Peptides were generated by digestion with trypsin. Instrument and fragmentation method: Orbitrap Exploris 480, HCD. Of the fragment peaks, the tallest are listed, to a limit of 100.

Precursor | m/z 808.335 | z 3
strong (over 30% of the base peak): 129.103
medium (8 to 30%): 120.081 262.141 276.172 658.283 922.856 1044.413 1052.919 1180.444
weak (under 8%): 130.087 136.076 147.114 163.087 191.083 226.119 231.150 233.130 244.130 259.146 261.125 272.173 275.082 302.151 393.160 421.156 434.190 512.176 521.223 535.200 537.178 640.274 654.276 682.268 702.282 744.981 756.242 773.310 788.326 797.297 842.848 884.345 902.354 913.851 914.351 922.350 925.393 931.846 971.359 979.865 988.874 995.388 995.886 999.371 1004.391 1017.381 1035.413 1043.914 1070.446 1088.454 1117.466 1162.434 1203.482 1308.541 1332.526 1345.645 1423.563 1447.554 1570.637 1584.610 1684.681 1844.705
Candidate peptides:
1. (+43.01)-FKPYC(+57.02)NFDKYDEDHSGDDK (85%)
2. another sequence or form (15%)
Elemental formula: C105H143N27O38S
Explained intensity: 83%
Bonds covered: 17 of 18
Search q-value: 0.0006
Order not shown by the fragments: G16-D17
Fragment annotation: [(147.114, "y1"), (262.141, "y2"), (434.190, "y4"), (521.223, "y5"), (658.283, "y6"), (773.310, "y7"), (902.354, "y8"), (1017.381, "y9"), (1180.444, "y10"), (1308.541, "y11"), (1423.563, "y12"), (1570.637, "y13"), (1684.681, "y14"), (842.848, "y14(2+)"), (1844.705, "y15"), (922.856, "y15(2+)"), (1004.391, "y16(2+)"), (1052.919, "y17(2+)"), (702.282, "y17(3+)"), (744.981, "y18(3+)"), (191.083, "b1"), (129.103, "y1-H2O"), (130.087, "y1-NH3"), (244.130, "y2-H2O"), (640.274, "y6-H2O"), (884.345, "y8-H2O"), (999.371, "y9-H2O"), (1162.434, "y10-H2O"), (913.851, "y15-H2O(2+)"), (914.351, "y15-NH3(2+)"), (995.388, "y16-H2O(2+)"), (995.886, "y16-NH3(2+)"), (1043.914, "y17-H2O(2+)"), (1044.413, "y17-NH3(2+)"), (302.151, "b2-NH3"), (163.087, "a1"), (233.130, "internal-PY-CO"), (261.125, "internal-PY"), (275.082, "internal-C(+57.02)N"), (421.156, "internal-PYC(+57.02)"), (535.200, "internal-PYC(+57.02)N"), (537.178, "internal-C(+57.02)NFD"), (682.268, "internal-PYC(+57.02)NF"), (797.297, "internal-PYC(+57.02)NFD"), (120.081, "imm F"), (136.076, "imm Y")]